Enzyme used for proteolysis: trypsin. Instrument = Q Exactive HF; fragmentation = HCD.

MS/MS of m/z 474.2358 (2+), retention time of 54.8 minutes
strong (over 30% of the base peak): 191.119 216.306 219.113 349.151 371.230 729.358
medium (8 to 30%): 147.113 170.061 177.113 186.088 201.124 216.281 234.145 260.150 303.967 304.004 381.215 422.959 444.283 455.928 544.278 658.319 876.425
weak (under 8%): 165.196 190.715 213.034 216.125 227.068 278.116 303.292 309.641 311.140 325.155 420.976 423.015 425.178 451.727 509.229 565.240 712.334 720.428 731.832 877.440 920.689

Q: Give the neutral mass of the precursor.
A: 946.457 Da, calculated as (m/z − 1.00728) × 2.

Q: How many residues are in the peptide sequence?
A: Peptide length = 8 residues.

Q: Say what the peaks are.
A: 147.113: y1, 186.088: internal AN, 191.119: a2, 219.113: b2, 234.145: y2, 278.116: internal NY, 311.140: internal YF, 349.151: internal ANY, 381.215: y3, 544.278: y4, 658.319: y5, 712.334: y6-NH3, 729.358: y6, 876.425: y7

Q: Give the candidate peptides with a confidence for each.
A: AFANYFSK
Estimated confidence: 0.99

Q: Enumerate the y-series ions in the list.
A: y1, y2, y3, y4, y5, y6 and y7.

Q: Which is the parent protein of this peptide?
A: Cytochrome b-c1 complex subunit 8 (uqcrq, F1QEJ5), residues 26 to 33.